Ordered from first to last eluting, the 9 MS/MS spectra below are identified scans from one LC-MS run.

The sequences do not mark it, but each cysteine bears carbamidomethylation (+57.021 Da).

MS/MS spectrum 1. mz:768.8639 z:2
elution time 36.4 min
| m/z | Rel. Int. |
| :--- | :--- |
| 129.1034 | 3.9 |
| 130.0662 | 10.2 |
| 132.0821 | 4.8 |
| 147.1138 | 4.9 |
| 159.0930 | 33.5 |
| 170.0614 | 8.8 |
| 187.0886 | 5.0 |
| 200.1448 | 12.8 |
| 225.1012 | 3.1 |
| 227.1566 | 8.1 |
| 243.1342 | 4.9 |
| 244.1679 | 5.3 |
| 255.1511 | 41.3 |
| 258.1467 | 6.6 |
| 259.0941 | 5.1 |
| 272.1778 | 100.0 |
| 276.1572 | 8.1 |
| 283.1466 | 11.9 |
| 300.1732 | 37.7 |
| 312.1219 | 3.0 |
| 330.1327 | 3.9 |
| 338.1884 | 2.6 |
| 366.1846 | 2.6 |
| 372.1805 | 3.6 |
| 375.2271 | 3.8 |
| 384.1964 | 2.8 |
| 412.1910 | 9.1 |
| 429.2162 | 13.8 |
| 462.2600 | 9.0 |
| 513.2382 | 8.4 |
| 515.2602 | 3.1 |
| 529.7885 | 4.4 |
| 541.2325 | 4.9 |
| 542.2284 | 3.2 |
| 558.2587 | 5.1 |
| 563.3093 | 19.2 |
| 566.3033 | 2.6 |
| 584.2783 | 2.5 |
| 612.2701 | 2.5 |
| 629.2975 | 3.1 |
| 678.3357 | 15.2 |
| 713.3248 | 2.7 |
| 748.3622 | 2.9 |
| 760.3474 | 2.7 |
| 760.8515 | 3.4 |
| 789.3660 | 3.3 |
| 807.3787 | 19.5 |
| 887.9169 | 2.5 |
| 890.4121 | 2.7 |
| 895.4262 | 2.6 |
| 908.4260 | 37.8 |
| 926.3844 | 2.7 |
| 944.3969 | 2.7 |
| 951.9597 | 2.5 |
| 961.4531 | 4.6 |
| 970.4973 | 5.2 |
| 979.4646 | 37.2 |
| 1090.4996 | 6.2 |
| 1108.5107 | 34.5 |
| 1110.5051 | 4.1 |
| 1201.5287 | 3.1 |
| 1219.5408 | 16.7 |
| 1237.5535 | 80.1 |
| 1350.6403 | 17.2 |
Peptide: WLEEATEDTSVEK (almost certain, 99%)
Mods: none | Theoretical neutral mass: 1535.6991 Da | Bond coverage: 12 of 12 | Protein match: Ubiquitin-associated domain-containing protein 1 (UBAC1, Q9BSL1) | Protein positions: 26-38 | Neutral mass: 1535.713 Da
Ion assignments:
147.11  y1
276.16  y2
375.23  y3
462.26  y4
563.31  y5
678.34  y6
807.38  y7
908.43  y8
979.46  y9
1108.51  y10
1237.55  y11
1350.64  y12
300.17  b2
429.22  b3
558.26  b4
629.30  b5
129.10  y1-H2O
258.15  y2-H2O
789.37  y7-H2O
890.41  y8-H2O
961.45  y9-H2O
1090.50  y10-H2O
1219.54  y11-H2O
272.18  a2
760.35  parent-NH3^2
243.13  int LE
259.09  int EE
312.12  int EEA-H2O
330.13  int EEA
372.18  int LEE
159.09  immonium W
760.85  parent-NH3^2 isotope

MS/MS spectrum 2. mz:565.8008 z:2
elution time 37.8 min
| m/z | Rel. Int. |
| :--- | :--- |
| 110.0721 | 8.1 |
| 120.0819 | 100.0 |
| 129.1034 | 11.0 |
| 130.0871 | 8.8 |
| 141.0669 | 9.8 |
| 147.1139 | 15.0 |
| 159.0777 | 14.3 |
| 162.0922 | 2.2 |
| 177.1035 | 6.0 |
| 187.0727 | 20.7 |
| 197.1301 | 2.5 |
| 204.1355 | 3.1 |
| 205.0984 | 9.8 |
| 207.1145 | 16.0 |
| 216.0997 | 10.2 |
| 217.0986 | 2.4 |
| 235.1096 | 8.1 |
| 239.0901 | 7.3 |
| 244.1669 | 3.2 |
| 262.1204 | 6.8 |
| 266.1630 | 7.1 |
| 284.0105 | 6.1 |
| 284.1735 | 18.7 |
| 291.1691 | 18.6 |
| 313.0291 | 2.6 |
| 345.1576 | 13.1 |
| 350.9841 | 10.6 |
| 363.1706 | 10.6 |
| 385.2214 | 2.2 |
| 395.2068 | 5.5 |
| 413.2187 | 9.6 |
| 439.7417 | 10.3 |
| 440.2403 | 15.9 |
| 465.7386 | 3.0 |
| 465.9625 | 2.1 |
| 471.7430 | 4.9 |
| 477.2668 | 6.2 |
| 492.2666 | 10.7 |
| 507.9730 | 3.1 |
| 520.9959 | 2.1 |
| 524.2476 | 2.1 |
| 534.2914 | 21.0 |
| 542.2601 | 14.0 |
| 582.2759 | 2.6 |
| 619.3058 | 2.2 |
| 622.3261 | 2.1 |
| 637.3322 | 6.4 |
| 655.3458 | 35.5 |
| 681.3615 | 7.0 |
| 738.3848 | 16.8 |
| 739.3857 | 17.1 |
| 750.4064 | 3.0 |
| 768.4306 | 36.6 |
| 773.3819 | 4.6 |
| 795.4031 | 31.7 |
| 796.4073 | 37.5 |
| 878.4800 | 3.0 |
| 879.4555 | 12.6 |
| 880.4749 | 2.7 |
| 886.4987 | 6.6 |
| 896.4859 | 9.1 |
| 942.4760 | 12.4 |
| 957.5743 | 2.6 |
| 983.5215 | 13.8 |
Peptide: FSQILEEHK (almost certain, 99%)
Mods: none | Theoretical neutral mass: 1129.5768 Da | Bond coverage: 8 of 8 | Protein match: SH3 domain-binding protein 5-like (SH3BP5L, Q7L8J4) | Protein positions: 232-240 | Neutral mass: 1129.587 Da
Ion assignments:
147.11  y1
284.17  y2
413.22  y3
542.26  y4
655.35  y5
768.43  y6
896.49  y7
983.52  y8
492.27  y8^2
235.11  b2
363.17  b3
129.10  y1-H2O
130.09  y1-NH3
266.16  y2-H2O
395.21  y3-H2O
524.25  y4-H2O
637.33  y5-H2O
878.48  y7-H2O
879.46  y7-NH3
439.74  y7-H2O^2
440.24  y7-NH3^2
217.10  b2-H2O
345.16  b3-H2O
207.11  a2
216.10  int SQ
110.07  immonium H
120.08  immonium F

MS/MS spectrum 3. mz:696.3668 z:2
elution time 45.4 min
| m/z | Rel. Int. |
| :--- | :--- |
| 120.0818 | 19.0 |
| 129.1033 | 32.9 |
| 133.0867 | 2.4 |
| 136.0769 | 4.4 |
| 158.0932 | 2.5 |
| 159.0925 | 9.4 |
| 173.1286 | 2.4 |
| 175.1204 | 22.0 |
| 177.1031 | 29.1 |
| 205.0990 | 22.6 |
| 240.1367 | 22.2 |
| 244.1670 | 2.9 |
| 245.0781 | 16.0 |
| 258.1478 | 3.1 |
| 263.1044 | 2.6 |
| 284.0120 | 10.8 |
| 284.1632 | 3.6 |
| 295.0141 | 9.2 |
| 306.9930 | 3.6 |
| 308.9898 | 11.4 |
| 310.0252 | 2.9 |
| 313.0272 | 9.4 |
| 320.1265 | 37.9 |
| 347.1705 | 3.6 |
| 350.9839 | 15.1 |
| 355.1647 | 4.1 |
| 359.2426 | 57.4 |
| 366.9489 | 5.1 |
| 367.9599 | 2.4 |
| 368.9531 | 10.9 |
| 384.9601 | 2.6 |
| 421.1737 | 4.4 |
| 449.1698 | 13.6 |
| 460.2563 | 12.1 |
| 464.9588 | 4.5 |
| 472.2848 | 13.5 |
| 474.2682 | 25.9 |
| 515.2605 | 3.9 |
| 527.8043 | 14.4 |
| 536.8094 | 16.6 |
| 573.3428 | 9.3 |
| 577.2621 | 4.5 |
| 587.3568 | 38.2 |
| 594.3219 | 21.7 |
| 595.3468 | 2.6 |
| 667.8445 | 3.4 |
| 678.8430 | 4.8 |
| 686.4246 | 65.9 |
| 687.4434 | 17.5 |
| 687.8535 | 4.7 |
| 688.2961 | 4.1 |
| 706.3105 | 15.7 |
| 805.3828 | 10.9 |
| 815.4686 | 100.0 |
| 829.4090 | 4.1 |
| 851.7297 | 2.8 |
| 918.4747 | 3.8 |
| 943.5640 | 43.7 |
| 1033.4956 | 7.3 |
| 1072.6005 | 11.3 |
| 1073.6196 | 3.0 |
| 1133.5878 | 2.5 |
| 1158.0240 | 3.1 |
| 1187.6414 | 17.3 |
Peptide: GFDEKEVIDALR (almost certain, 99%)
Mods: none | Theoretical neutral mass: 1390.7092 Da | Bond coverage: 9 of 11 | Protein match: Ubiquitin-associated domain-containing protein 1 (UBAC1, Q9BSL1) | Protein positions: 301-312 | Neutral mass: 1390.719 Da
Ion assignments:
175.12  y1
359.24  y3
474.27  y4
587.36  y5
686.42  y6
815.47  y7
943.56  y8
472.28  y8^2
1072.60  y9
536.81  y9^2
1187.64  y10
594.32  y10^2
205.10  b2
320.13  b3
449.17  b4
577.26  b5
706.31  b6
805.38  b7
918.47  b8
1033.50  b9
158.09  y1-NH3
527.80  y9-H2O^2
688.30  b6-H2O
177.10  a2
421.17  a4
687.85  parent-NH3^2
240.14  int EK-H2O
245.08  int DE
258.15  int EK
263.10  int FD
120.08  immonium F

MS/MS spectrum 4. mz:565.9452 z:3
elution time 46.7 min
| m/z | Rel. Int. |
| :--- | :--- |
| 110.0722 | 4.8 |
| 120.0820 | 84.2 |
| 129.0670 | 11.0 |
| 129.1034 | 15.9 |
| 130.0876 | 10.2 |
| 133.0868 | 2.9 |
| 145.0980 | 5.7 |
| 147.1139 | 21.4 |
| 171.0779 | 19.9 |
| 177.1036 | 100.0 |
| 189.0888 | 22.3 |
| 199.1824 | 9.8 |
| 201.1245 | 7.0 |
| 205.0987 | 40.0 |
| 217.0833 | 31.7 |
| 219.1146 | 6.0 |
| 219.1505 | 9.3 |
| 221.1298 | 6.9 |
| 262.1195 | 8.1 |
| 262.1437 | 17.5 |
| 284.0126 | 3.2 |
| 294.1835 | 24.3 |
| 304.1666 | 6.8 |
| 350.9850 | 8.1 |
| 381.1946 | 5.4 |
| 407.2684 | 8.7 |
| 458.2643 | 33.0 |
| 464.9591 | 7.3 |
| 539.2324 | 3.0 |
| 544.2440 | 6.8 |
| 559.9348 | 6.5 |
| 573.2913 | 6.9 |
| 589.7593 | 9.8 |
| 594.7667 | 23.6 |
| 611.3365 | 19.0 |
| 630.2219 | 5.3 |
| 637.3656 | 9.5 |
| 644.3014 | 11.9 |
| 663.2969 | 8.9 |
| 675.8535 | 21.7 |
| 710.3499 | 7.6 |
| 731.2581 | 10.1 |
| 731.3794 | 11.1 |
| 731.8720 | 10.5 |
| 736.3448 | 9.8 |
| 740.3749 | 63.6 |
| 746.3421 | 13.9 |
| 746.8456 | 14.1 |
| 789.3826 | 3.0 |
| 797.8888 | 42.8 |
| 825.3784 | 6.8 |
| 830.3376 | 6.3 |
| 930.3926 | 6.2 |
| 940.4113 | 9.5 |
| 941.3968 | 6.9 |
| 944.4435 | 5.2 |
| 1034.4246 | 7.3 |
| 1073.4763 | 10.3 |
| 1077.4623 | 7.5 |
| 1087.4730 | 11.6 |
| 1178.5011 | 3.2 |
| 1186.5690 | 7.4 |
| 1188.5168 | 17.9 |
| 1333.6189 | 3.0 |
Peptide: TDEEARDELTEIFK (almost certain, 99%)
Mods: none | Theoretical neutral mass: 1694.7999 Da | Bond coverage: 8 of 13 | Protein match: Ubiquitin-associated domain-containing protein 1 (UBAC1, Q9BSL1) | Protein positions: 266-279 | Neutral mass: 1694.814 Da
Ion assignments:
147.11  y1
294.18  y2
407.27  y3
637.37  y5
611.34  y10^2
675.85  y11^2
740.37  y12^2
797.89  y13^2
217.08  b2
129.10  y1-H2O
130.09  y1-NH3
789.38  y13-NH3^2
189.09  a2
120.08  immonium F

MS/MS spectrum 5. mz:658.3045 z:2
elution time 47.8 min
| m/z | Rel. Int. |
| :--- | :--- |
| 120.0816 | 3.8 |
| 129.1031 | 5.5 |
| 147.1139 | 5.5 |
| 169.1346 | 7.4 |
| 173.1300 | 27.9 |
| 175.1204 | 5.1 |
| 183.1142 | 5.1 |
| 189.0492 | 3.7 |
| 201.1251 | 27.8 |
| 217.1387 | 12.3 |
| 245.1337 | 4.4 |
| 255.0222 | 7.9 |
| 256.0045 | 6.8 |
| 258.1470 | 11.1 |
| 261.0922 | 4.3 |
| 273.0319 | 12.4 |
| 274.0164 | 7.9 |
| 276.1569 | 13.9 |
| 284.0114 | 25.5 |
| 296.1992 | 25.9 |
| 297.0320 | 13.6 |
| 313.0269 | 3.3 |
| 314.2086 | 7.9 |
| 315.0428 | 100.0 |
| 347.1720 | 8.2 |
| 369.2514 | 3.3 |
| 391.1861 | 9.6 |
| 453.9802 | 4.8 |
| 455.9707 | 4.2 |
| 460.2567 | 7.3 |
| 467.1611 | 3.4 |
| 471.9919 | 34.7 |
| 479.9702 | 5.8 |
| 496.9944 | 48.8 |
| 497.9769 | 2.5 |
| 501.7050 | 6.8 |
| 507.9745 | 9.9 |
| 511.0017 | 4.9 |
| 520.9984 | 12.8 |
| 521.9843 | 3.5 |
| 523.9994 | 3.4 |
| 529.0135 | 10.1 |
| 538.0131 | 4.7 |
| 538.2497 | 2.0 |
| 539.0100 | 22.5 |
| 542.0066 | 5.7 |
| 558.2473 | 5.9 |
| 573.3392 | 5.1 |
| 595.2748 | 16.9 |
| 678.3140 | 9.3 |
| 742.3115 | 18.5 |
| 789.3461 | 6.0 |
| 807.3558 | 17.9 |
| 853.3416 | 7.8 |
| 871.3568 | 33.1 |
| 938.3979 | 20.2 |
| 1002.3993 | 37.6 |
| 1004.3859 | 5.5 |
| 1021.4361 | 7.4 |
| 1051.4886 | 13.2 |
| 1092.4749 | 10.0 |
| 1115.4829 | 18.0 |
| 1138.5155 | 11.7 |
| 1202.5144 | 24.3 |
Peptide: ISLMEM[Oxidation]GFDEK (almost certain, 99%)
Mods: oxidation on M6 | Theoretical neutral mass: 1314.5836 Da | Bond coverage: 10 of 10 | Protein match: Ubiquitin-associated domain-containing protein 1 (UBAC1, Q9BSL1) | Protein positions: 295-305 | Neutral mass: 1314.594 Da
Ion assignments:
147.11  y1
276.16  y2
391.19  y3
538.25  y4
595.27  y5
742.31  y6
871.36  y7
1002.40  y8
501.71  y8^2
1115.48  y9
558.25  y9^2
1202.51  y10
201.13  b2
314.21  b3
129.10  y1-H2O
258.15  y2-H2O
678.31  y6-CH4SO
807.36  y7-CH4SO
853.34  y7-H2O
938.40  y8-CH4SO
1051.49  y9-CH4SO
1138.52  y10-CH4SO
183.11  b2-H2O
296.20  b3-H2O
173.13  a2
467.16  int M[Oxidation]GFD
120.08  immonium F

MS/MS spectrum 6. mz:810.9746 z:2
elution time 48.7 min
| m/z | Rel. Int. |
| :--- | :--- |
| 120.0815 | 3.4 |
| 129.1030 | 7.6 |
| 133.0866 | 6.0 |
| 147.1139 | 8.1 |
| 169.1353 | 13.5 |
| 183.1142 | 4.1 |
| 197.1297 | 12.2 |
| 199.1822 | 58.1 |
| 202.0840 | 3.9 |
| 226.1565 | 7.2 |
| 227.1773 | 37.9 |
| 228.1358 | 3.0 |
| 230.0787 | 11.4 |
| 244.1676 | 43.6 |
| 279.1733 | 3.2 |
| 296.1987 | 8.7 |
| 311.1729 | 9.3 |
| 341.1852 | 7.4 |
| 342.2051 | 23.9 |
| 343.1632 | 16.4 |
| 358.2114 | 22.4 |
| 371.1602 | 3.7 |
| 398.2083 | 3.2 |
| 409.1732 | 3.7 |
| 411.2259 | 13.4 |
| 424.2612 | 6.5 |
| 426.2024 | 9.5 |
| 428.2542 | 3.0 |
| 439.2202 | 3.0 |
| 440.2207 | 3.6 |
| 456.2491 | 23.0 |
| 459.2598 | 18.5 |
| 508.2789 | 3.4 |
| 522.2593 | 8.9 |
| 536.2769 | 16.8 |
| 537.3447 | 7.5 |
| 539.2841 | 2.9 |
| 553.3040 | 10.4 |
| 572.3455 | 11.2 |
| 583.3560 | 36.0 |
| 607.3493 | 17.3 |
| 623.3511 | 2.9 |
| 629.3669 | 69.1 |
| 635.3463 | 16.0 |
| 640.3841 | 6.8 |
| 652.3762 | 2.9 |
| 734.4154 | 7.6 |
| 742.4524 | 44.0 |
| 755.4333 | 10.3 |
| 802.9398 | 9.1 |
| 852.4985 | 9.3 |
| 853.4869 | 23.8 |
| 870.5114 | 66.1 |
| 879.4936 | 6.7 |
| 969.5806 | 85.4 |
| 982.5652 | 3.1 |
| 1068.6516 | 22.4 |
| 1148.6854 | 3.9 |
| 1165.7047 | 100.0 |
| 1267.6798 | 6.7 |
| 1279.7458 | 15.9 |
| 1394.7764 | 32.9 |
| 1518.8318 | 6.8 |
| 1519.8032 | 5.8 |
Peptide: ILDNPVVQLGLTNPK (almost certain, 99%)
Mods: none | Theoretical neutral mass: 1619.9247 Da | Bond coverage: 13 of 14 | Protein match: Ubiquitin-associated domain-containing protein 1 (UBAC1, Q9BSL1) | Protein positions: 350-364 | Neutral mass: 1619.935 Da
Ion assignments:
147.11  y1
244.17  y2
358.21  y3
459.26  y4
572.35  y5
629.37  y6
742.45  y7
870.51  y8
969.58  y9
1068.65  y10
1165.70  y11
583.36  y11^2
1279.75  y12
1394.78  y13
227.18  b2
342.21  b3
456.25  b4
553.30  b5
652.38  b6
879.49  b8
129.10  y1-H2O
226.16  y2-H2O
341.19  y3-NH3
852.50  y8-H2O
853.49  y8-NH3
1148.69  y11-NH3
439.22  b4-NH3
536.28  b5-NH3
635.35  b6-NH3
734.42  b7-NH3
199.18  a2
428.25  a4
169.14  int PV-CO
197.13  int PV
202.08  int DN-CO
228.14  int VQ
230.08  int DN
296.20  int PVV
311.17  int NPV
343.16  int LDN
424.26  int PVVQ
426.20  int DNPV
440.22  int LDNP
537.34  int PVVQL

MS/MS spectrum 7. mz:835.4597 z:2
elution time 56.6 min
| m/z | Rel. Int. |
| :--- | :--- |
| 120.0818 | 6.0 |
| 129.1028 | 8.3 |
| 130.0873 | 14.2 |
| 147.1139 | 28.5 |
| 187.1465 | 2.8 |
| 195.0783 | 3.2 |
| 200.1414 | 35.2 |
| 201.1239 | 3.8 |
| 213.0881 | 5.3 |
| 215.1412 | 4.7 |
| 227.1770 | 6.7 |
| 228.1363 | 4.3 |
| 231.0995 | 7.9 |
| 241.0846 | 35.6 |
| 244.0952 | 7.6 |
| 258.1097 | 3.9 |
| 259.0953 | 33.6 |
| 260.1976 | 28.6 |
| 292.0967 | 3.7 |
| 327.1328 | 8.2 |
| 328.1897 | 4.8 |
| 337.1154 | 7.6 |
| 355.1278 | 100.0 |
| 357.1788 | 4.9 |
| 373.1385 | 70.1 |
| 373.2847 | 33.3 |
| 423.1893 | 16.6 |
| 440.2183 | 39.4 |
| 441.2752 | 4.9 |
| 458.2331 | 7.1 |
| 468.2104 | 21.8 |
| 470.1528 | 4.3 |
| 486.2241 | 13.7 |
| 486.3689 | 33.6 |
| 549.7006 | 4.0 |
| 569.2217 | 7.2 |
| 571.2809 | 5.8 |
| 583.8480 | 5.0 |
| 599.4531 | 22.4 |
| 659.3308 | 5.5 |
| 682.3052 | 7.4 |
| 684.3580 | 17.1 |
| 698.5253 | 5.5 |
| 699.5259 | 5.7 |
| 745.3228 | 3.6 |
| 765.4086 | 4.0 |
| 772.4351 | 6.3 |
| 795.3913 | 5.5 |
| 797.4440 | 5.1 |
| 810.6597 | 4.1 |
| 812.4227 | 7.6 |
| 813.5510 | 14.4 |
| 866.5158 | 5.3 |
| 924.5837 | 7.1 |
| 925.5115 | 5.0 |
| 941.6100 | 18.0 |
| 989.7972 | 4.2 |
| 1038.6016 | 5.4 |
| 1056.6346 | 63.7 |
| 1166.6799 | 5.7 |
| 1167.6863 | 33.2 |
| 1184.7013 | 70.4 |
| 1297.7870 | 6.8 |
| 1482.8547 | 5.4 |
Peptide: EENIQDQDVLLLIK (almost certain, 99%)
Mods: none | Theoretical neutral mass: 1668.8934 Da | Bond coverage: 12 of 13 | Protein match: Ubiquitin-associated domain-containing protein 1 (UBAC1, Q9BSL1) | Protein positions: 80-93 | Neutral mass: 1668.905 Da
Ion assignments:
147.11  y1
260.20  y2
373.28  y3
486.37  y4
599.45  y5
698.53  y6
813.55  y7
941.61  y8
1056.63  y9
1184.70  y10
1297.79  y11
259.10  b2
373.14  b3
486.22  b4
129.10  y1-H2O
130.09  y1-NH3
924.58  y8-NH3
1166.68  y10-H2O
583.85  y10-H2O^2
241.08  b2-H2O
355.13  b3-H2O
468.21  b4-H2O
231.10  a2
200.14  int NI-CO
227.18  int LL
228.14  int NI
244.10  int EN
328.19  int DVL
357.18  int ENI
441.28  int DVLL

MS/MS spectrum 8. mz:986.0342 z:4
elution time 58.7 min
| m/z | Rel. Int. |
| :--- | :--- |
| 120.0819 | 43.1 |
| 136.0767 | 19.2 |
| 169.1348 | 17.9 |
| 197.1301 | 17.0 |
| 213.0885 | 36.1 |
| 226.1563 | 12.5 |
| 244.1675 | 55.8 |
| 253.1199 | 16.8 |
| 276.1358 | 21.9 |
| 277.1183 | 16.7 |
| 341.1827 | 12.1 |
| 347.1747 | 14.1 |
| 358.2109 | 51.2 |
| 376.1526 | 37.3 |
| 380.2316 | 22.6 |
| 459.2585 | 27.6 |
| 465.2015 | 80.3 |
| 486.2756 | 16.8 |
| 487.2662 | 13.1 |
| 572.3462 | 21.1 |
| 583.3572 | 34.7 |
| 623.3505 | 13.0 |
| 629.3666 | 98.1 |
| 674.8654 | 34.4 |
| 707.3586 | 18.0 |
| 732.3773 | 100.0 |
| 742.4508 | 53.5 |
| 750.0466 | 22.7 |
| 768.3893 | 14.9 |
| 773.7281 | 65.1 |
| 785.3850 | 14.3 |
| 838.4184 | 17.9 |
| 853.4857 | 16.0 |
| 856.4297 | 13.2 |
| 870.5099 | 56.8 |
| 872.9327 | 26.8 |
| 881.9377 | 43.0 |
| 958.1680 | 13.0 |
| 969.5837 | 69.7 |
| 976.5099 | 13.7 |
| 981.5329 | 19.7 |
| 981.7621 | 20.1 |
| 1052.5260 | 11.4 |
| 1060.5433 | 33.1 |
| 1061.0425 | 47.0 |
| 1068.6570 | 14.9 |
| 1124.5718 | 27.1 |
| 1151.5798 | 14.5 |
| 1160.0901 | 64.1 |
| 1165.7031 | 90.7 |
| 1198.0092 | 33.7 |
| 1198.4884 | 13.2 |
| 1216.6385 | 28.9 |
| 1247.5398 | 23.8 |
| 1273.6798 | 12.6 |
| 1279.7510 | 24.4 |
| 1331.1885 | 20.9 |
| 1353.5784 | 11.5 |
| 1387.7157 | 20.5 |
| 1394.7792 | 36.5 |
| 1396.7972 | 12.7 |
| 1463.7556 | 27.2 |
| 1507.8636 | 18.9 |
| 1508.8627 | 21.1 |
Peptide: RKPSPEELDKGIDPDSPLFQAILDNPVVQLGLTNPK (highly likely, 90%)
Mods: none | Theoretical neutral mass: 3940.0946 Da | Bond coverage: 13 of 35 | Protein match: Ubiquitin-associated domain-containing protein 1 (UBAC1, Q9BSL1) | Protein positions: 329-364 | Neutral mass: 3940.108 Da
Ion assignments:
244.17  y2
358.21  y3
459.26  y4
572.35  y5
629.37  y6
742.45  y7
870.51  y8
969.58  y9
1068.66  y10
1165.70  y11
583.36  y11^2
1279.75  y12
1394.78  y13
1507.86  y14
226.16  y2-H2O
341.18  y3-NH3
853.49  y8-NH3
981.53  parent-H2O^4
169.13  int PV-CO
197.13  int PV
213.09  int DP
276.14  int FQ
347.17  int FQA
486.28  int PLFQ
120.08  immonium F
1508.86  y14 isotope

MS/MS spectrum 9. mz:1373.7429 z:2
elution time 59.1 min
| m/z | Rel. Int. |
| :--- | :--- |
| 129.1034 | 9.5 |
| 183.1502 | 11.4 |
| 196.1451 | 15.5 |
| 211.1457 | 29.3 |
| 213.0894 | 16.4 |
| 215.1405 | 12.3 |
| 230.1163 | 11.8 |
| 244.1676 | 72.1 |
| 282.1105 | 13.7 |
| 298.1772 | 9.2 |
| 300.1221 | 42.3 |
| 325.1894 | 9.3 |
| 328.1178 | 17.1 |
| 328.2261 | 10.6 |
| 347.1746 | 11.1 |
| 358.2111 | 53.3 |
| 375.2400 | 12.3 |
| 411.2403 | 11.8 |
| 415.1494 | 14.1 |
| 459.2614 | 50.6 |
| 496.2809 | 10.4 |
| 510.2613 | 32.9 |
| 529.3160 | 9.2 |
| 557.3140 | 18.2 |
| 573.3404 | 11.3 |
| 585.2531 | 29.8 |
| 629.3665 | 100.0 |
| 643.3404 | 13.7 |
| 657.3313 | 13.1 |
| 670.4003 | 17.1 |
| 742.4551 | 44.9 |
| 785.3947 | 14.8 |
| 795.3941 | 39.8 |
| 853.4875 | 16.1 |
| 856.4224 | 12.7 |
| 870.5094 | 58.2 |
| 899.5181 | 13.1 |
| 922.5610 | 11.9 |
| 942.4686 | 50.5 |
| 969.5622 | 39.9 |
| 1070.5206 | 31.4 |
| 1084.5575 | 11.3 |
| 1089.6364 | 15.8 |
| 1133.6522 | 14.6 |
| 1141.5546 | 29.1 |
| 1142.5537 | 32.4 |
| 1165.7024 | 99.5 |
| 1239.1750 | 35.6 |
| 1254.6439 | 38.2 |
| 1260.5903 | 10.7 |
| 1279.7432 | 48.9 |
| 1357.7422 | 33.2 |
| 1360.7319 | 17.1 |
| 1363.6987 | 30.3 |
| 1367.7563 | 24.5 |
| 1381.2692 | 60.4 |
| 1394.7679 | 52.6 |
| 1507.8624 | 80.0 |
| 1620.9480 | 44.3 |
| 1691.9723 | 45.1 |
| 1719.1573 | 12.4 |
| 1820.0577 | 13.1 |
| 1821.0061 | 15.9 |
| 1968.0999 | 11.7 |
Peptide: [Acetyl]-IDPDSPLFQAILDNPVVQLGLTNPK (almost certain, 99%)
Mods: acetylation on the N-terminus | Theoretical neutral mass: 2745.4589 Da | Bond coverage: 13 of 24 | Protein match: Ubiquitin-associated domain-containing protein 1 (UBAC1, Q9BSL1) | Protein positions: 340-364 | Neutral mass: 2745.471 Da
Ion assignments:
244.17  y2
358.21  y3
459.26  y4
629.37  y6
742.46  y7
870.51  y8
1165.70  y11
1279.74  y12
1394.77  y13
1507.86  y14
1620.95  y15
1691.97  y16
1820.06  y17
129.10  y1-H2O
853.49  y8-NH3
183.15  int PL-CO
211.15  int PL
213.09  int DP
215.14  int LT
282.11  int PDS-H2O
298.18  int SPL
300.12  int PDS
328.12  int DPD
347.17  int FQA
415.15  int DPDS
510.26  int PDSPL
557.31  int PLFQA
657.33  int PDSPLF
670.40  int PLFQAI

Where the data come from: This sample is of Homo sapiens origin. MS/MS fragmentation: HCD.